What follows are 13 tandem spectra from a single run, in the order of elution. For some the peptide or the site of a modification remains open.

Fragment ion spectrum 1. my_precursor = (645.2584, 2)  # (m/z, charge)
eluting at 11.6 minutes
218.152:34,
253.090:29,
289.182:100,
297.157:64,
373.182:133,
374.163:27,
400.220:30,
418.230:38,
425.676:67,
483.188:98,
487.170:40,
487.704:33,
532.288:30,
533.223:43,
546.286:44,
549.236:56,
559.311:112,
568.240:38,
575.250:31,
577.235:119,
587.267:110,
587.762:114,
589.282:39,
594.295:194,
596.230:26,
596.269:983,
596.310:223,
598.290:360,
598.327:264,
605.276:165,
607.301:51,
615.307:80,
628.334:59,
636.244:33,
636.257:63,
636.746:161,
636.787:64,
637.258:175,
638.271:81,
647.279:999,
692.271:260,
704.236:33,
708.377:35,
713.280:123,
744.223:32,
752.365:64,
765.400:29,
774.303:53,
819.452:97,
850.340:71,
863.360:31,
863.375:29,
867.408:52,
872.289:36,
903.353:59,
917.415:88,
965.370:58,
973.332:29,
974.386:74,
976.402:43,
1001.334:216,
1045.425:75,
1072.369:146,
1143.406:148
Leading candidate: [Gln->pyro-Glu]-QNVDHS[Phospho]QEAAK 0.99
Precursor error: -4.9 ppm
Explained intensity: 43%
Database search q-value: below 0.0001
Precursor neutral mass: 1288.502 Da
What each peak is: {"218.152": "y2", "289.182": "y3", "418.230": "y4", "546.286": "y5", "713.280": "y6", "850.340": "y7", "425.676": "y7(2+)", "965.370": "y8", "483.188": "y8(2+)", "577.235": "b5", "744.223": "b6", "872.289": "b7", "1001.334": "b8", "1072.369": "b9", "1143.406": "b10", "400.220": "y4-H2O", "615.307": "y6-H3PO4", "752.365": "y7-H3PO4", "903.353": "b8-H3PO4", "974.386": "b9-H3PO4", "487.704": "b9-H3PO4(2+)", "1045.425": "b10-H3PO4", "297.157": "a3", "549.236": "a5", "973.332": "a8", "596.269": "prec-H3PO4(2+)", "636.257": "prec-H2O(2+)", "636.746": "prec-NH3(2+)", "253.090": "DH internal"}

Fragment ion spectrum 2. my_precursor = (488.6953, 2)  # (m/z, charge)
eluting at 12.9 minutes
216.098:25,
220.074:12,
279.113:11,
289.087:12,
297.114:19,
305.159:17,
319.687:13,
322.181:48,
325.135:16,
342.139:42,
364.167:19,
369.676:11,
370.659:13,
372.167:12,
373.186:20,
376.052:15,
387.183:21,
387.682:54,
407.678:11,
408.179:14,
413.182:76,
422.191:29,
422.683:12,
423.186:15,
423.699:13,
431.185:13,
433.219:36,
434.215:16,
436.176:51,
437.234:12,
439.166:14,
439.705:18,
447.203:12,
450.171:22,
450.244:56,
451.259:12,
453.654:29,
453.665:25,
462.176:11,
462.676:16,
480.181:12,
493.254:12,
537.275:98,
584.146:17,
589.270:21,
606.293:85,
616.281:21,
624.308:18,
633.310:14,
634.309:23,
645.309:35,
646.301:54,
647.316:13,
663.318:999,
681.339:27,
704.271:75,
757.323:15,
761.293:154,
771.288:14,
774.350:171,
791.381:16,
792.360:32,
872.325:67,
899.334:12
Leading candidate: SQGS[Phospho]SQFR 0.98
Precursor error: -5.2 ppm
Explained intensity: 61%
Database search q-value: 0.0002
Precursor neutral mass: 975.376 Da
What each peak is: {"450.244": "y3", "537.275": "y4", "704.271": "y5", "761.293": "y6", "216.098": "b2", "305.159": "y2-NH3", "433.219": "y3-NH3", "606.293": "y5-H3PO4", "663.318": "y6-H3PO4", "791.381": "y7-H3PO4", "872.325": "y7-NH3", "436.176": "y7-H2O(2+)", "342.139": "b4-H3PO4", "439.705": "prec-H3PO4(2+)", "480.181": "prec-NH3(2+)"}

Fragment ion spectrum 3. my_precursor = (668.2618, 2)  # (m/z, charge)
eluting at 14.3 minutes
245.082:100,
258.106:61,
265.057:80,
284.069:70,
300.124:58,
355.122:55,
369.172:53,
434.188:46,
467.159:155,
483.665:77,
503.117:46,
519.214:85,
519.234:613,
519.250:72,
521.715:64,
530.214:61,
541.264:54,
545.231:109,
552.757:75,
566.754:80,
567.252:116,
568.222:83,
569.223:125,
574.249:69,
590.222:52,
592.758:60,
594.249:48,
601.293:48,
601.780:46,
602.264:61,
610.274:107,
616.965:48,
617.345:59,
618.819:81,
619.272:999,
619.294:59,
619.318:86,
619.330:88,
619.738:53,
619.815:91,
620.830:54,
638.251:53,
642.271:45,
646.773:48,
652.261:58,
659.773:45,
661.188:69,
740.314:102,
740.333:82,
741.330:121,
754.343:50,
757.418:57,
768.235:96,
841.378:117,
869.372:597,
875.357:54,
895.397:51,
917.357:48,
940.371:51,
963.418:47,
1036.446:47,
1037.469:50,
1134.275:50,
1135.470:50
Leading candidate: AEGPGRGDEPS[Phospho]PS 0.50; AEGPGRGDEPSPS[Phospho] 0.50
Precursor neutral mass: 1334.509 Da
What each peak is (top candidate): {"467.159": "y4", "768.235": "y7", "568.222": "y11(2+)", "258.106": "b3", "740.333": "b8", "869.372": "b9", "369.172": "y4-H3PO4", "1037.469": "y11-H3PO4", "519.234": "y11-H3PO4(2+)", "566.754": "b12-H3PO4(2+)", "841.378": "a9", "619.272": "prec-H3PO4(2+)", "265.057": "PS[Phospho] internal"}

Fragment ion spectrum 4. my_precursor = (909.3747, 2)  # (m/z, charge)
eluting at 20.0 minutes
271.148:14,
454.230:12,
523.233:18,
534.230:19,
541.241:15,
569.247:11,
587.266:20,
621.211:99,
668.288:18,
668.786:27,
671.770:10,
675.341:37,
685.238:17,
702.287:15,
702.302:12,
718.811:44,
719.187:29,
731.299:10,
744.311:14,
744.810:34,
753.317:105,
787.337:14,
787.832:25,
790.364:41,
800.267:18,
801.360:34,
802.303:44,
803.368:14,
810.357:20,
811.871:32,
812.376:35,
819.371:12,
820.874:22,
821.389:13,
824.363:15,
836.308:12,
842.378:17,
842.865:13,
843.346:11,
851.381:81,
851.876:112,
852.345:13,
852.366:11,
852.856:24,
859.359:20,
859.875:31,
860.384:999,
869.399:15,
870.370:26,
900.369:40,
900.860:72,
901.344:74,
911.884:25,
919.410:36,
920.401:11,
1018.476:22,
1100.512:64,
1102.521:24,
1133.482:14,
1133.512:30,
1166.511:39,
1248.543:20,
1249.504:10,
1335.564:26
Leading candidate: TLS[Phospho]TSDDVEDRENEK 0.98
Precursor error: -0.9 ppm
Explained intensity: 61%
Precursor neutral mass: 1816.735 Da
What each peak is: {"675.341": "y5", "790.364": "y6", "919.410": "y7", "1018.476": "y8", "1133.512": "y9", "1248.543": "y10", "1335.564": "y11", "668.288": "y11(2+)", "718.811": "y12(2+)", "802.303": "y13(2+)", "685.238": "b6", "800.267": "b7", "836.308": "b14(2+)", "753.317": "y13-H3PO4(2+)", "587.266": "b6-H3PO4", "702.287": "b7-H3PO4", "801.360": "b8-H3PO4", "787.337": "b14-H3PO4(2+)", "860.384": "prec-H3PO4(2+)", "900.369": "prec-H2O(2+)", "900.860": "prec-NH3(2+)", "668.786": "y11(2+) iso1", "787.832": "b14-H3PO4(2+) iso1"}

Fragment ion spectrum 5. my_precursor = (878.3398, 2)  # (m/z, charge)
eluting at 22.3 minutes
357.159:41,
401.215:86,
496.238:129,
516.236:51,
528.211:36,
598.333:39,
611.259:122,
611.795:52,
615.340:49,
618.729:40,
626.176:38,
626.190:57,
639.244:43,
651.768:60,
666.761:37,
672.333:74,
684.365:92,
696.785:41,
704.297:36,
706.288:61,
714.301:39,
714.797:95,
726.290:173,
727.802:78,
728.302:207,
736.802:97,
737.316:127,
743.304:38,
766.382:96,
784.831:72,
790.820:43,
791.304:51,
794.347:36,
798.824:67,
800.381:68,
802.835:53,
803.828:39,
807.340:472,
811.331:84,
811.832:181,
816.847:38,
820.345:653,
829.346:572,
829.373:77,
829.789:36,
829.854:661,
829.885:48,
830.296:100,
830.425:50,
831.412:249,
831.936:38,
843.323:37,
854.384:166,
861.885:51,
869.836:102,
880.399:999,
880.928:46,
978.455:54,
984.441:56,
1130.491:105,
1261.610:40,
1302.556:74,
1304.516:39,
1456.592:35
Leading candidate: ANT[Phospho]SGDFEKDDDAYK 0.50; ANTS[Phospho]GDFEKDDDAYK 0.50
Precursor neutral mass: 1754.665 Da
What each peak is (top candidate): {"496.238": "y4", "611.259": "y5", "726.290": "y6", "854.384": "y7", "1130.491": "y9", "1302.556": "y11", "651.768": "y11(2+)", "626.176": "b6", "736.802": "y13-H3PO4(2+)", "528.211": "b6-H3PO4", "639.244": "b12-H3PO4(2+)", "829.346": "prec-H3PO4(2+)", "869.836": "prec-NH3(2+)", "829.854": "prec-H3PO4(2+) iso1"}

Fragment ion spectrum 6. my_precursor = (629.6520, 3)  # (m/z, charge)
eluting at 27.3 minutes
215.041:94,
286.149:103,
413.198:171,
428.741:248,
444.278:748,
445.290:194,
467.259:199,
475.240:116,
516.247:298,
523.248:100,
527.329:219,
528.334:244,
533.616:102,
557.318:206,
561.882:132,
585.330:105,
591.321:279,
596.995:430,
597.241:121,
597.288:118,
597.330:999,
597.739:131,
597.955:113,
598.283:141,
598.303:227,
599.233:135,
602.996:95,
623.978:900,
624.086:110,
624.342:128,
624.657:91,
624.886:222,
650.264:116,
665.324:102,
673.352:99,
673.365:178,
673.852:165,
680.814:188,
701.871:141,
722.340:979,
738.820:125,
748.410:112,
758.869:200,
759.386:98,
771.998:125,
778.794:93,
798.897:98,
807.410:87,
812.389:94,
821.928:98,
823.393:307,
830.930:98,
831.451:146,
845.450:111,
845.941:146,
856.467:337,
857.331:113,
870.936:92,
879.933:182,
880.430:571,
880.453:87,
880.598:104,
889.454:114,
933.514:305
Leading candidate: KLERPPET[Phospho]PTVDPTVK 0.90
Precursor error: -11.1 ppm
Explained intensity: 47%
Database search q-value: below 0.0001
Precursor neutral mass: 1885.934 Da
What each peak is: {"444.278": "y4", "856.467": "y8", "428.741": "y8(2+)", "680.814": "y12(2+)", "758.869": "y13(2+)", "823.393": "y14(2+)", "879.933": "y15(2+)", "527.329": "b4", "516.247": "b8(2+)", "722.340": "b12(2+)", "870.936": "b15(2+)", "933.514": "b8-H3PO4", "467.259": "b8-H3PO4(2+)", "673.365": "b12-H3PO4(2+)", "812.389": "b14-H2O(2+)", "821.928": "b15-H3PO4(2+)", "596.995": "prec-H3PO4(3+)", "623.978": "prec-NH3(3+)", "286.149": "ER internal", "413.198": "PTVD internal"}

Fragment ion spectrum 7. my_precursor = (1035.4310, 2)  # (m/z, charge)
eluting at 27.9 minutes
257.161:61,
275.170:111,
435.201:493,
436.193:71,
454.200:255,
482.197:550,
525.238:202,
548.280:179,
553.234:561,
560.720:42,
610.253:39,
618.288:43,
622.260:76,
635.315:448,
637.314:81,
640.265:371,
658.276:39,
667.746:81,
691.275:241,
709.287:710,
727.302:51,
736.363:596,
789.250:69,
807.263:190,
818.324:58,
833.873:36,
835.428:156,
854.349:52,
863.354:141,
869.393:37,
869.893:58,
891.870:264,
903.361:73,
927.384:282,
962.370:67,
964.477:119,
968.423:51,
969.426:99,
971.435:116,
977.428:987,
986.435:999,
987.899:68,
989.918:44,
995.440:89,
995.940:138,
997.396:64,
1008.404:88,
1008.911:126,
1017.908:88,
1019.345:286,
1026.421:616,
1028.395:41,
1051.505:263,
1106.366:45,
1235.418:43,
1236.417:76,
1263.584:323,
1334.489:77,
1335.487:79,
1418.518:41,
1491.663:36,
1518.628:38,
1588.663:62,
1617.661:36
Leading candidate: SEAGHASS[Phospho]PDSEVTSLC[Carbamidomethyl]QK 0.95
Precursor error: +3.2 ppm
Explained intensity: 76%
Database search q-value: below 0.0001
Precursor neutral mass: 2068.847 Da
What each peak is: {"275.170": "y2", "435.201": "y3", "548.280": "y4", "635.315": "y5", "736.363": "y6", "835.428": "y7", "964.477": "y8", "1051.505": "y9", "1263.584": "y11", "1588.663": "y14", "863.354": "y15(2+)", "891.870": "y16(2+)", "927.384": "y17(2+)", "482.197": "b5", "553.234": "b6", "640.265": "b7", "807.263": "b8", "1019.345": "b10", "1106.366": "b11", "1235.418": "b12", "1334.489": "b13", "667.746": "b13(2+)", "818.324": "b16(2+)", "962.370": "b18(2+)", "257.161": "y2-H2O", "618.288": "y5-NH3", "854.349": "y15-H2O(2+)", "622.260": "b7-H2O", "709.287": "b8-H3PO4", "789.250": "b8-H2O", "1008.404": "b11-H3PO4", "454.200": "a5", "525.238": "a6", "986.435": "prec-H3PO4(2+)", "1026.421": "prec-H2O(2+)", "1335.487": "b13 iso1"}

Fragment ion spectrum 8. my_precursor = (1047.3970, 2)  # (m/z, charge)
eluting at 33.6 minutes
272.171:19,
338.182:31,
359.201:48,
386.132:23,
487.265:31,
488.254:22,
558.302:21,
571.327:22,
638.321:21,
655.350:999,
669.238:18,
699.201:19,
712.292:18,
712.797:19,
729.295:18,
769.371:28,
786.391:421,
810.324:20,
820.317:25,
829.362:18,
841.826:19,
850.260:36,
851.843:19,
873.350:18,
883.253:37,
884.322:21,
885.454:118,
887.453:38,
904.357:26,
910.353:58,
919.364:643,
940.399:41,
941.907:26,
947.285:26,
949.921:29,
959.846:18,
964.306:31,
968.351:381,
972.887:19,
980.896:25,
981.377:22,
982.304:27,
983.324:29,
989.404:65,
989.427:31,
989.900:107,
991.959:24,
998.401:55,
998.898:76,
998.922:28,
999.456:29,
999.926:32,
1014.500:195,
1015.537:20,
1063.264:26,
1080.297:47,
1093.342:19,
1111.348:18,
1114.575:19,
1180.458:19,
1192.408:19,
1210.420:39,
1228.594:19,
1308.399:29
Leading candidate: NT[Phospho]SSDNS[Phospho]DVEVMPAQSPR 0.35; NTSS[Phospho]DNS[Phospho]DVEVMPAQSPR 0.30; NTS[Phospho]SDNS[Phospho]DVEVMPAQSPR 0.25
Precursor neutral mass: 2092.779 Da
What each peak is (top candidate): {"272.171": "y2", "359.201": "y3", "487.265": "y4", "558.302": "y5", "655.350": "y6", "786.391": "y7", "885.454": "y8", "1014.500": "y9", "1228.594": "y11", "699.201": "b6", "1080.297": "b9", "1308.399": "b11", "638.321": "y6-NH3", "769.371": "y7-NH3", "981.377": "y17-H2O(2+)", "883.253": "b8-H3PO4", "982.304": "b9-H3PO4", "1063.264": "b9-NH3", "1111.348": "b10-H3PO4", "1210.420": "b11-H3PO4", "998.401": "prec-H3PO4(2+)", "998.898": "prec-H3PO4(2+) iso1"}

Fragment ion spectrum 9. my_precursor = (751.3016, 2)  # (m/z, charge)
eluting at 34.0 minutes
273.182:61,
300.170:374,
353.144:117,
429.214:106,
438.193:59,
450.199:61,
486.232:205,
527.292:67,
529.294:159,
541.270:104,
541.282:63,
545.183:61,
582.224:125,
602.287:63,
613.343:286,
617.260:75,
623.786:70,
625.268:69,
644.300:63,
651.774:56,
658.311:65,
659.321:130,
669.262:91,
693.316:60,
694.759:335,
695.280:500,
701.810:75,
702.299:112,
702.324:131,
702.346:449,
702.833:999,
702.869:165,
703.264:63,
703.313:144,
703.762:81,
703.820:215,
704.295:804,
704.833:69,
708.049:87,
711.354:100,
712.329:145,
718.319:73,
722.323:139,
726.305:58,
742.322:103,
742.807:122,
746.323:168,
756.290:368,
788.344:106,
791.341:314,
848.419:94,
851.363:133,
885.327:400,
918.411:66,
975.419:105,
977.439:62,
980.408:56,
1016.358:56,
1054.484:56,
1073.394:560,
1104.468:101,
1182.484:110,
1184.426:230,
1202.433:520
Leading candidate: IWEGMESSGGS[Phospho]PGK 0.98
Precursor error: -4.6 ppm
Explained intensity: 37%
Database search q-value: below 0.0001
Precursor neutral mass: 1500.589 Da
What each peak is: {"582.224": "y6", "669.262": "y7", "756.290": "y8", "885.327": "y9", "1016.358": "y10", "1073.394": "y11", "1202.433": "y12", "694.759": "y13(2+)", "300.170": "b2", "429.214": "b3", "486.232": "b4", "746.323": "b6", "658.311": "y8-H3PO4", "918.411": "y10-H3PO4", "975.419": "y11-H3PO4", "1104.468": "y12-H3PO4", "1184.426": "y12-H2O", "718.319": "a6", "702.324": "prec-H3PO4(2+)"}

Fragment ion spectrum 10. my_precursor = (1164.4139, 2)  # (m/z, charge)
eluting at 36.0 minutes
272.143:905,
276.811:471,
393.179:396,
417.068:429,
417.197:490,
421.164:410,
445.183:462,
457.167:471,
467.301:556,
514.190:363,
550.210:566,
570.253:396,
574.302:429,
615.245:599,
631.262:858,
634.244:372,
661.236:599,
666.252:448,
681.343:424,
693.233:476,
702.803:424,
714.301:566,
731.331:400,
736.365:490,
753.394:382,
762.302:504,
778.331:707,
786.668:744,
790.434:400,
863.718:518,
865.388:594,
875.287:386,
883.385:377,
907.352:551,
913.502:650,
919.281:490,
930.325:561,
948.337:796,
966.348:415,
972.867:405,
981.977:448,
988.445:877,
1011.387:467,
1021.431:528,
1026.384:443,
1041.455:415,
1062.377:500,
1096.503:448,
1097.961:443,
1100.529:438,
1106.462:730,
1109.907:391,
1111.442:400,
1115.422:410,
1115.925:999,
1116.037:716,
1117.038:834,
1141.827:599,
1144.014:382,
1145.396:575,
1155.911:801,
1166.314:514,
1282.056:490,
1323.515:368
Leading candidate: FGESEEVEM[Oxidation]EVES[Phospho]DEEDDK 0.85; none of these 0.15
Precursor error: -2.7 ppm
Explained intensity: 23%
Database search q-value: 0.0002
Precursor neutral mass: 2326.813 Da
What each peak is: {"1145.396": "y9", "1062.377": "y17(2+)", "421.164": "b4", "550.210": "b5", "778.331": "b7", "907.352": "b8", "948.337": "y8-H3PO4", "1323.515": "y11-H3PO4", "661.236": "b6-H2O", "393.179": "a4", "1115.422": "prec-H3PO4(2+)", "1155.911": "prec-NH3(2+)", "1115.925": "prec-H3PO4(2+) iso1"}

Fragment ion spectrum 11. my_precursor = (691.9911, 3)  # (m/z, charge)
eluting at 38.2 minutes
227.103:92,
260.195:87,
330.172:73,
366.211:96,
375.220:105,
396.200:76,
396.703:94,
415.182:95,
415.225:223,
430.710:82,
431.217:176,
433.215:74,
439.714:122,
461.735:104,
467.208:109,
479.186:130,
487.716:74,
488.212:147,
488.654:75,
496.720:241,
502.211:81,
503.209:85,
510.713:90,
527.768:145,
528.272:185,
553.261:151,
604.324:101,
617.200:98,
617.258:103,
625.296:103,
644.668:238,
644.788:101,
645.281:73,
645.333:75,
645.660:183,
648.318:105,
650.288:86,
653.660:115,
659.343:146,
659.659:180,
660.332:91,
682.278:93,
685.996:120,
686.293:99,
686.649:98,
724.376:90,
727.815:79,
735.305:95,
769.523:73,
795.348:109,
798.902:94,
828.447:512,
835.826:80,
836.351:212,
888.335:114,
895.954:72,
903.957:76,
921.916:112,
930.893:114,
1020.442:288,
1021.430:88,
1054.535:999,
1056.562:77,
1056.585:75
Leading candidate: TS[Phospho]PLKDNPSPEPQLDDIK 0.80; T[Phospho]SPLKDNPSPEPQLDDIK 0.05
Precursor neutral mass: 2072.951 Da
What each peak is (top candidate): {"260.195": "y2", "375.220": "y3", "828.447": "y7", "1054.535": "y9", "527.768": "y9(2+)", "479.186": "b4", "836.351": "b7", "467.208": "b8(2+)", "1020.442": "b9", "510.713": "b9(2+)", "461.735": "b9-H3PO4(2+)", "502.211": "b9-NH3(2+)", "727.815": "b13-NH3(2+)", "659.343": "prec-H3PO4(3+)", "685.996": "prec-H2O(3+)", "528.272": "y9(2+) iso1"}

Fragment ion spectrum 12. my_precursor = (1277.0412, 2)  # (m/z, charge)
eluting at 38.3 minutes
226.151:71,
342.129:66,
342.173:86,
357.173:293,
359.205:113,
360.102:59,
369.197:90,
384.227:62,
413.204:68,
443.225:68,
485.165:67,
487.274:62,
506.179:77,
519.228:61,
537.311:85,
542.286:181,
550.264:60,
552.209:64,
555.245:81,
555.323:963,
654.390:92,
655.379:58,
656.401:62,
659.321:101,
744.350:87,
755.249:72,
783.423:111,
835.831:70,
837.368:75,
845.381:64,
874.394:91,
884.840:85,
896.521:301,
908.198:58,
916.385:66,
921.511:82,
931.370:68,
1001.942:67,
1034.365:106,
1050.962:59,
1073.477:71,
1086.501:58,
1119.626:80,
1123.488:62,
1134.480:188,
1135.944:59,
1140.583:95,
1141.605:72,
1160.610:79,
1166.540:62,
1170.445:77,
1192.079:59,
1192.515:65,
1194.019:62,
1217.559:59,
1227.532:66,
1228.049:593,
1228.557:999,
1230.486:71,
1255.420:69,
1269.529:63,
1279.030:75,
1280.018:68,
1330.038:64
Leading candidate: VADAKGDSES[Phospho]EEDEDLEVPVPSR 0.90; VADAKGDS[Phospho]ESEEDEDLEVPVPSR 0.10
Precursor error: -4.9 ppm
Explained intensity: 56%
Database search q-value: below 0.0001
Precursor neutral mass: 2552.068 Da
What each peak is (top candidate): {"359.205": "y3", "555.323": "y5", "654.390": "y6", "783.423": "y7", "896.521": "y8", "1140.583": "y10", "1134.480": "y20(2+)", "1227.532": "y22(2+)", "357.173": "b4", "542.286": "b6", "744.350": "b8", "342.173": "y3-NH3", "537.311": "y5-H2O", "1228.049": "prec-H3PO4(2+)", "360.102": "DED internal", "1228.557": "prec-H3PO4(2+) iso1"}

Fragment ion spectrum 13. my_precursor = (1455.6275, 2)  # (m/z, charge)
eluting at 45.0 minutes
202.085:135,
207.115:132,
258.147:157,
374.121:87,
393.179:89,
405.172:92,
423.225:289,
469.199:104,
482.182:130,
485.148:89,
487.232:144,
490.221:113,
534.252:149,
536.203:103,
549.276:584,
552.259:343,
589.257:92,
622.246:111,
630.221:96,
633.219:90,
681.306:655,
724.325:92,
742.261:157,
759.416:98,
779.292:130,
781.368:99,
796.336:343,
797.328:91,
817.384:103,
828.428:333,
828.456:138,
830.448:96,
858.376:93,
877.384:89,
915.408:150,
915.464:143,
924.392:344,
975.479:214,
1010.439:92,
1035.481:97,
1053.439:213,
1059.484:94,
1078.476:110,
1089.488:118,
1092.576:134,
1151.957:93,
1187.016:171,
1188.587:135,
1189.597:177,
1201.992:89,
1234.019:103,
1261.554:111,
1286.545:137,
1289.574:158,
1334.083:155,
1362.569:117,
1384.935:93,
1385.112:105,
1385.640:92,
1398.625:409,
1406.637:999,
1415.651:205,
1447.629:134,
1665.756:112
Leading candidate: SFGTRPLS[Phospho]SGFSPEEAQQQDEEFEK 0.40; SFGTRPLSS[Phospho]GFSPEEAQQQDEEFEK 0.40; SFGTRPLSSGFS[Phospho]PEEAQQQDEEFEK 0.20
Precursor neutral mass: 2909.240 Da
What each peak is (top candidate): {"423.225": "y3", "552.259": "y4", "681.306": "y5", "796.336": "y6", "924.392": "y7", "393.179": "b4", "549.276": "b5", "759.416": "b7", "258.147": "y2-H2O", "534.252": "y4-H2O", "1362.569": "y11-H2O", "1289.574": "y23-H3PO4(2+)", "828.428": "b8-H3PO4", "915.464": "b9-H3PO4", "1053.439": "b10-NH3", "1286.545": "b12-H2O", "781.368": "b15-H3PO4(2+)", "207.115": "a2", "1406.637": "prec-H3PO4(2+)", "374.121": "DEE internal"}

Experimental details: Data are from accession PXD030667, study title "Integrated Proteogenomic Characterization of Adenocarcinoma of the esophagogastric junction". Biological source: Homo sapiens. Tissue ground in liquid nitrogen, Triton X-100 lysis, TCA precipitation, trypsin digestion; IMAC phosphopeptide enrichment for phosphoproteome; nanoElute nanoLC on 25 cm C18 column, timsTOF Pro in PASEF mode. Enzymatic digestion was performed using trypsin.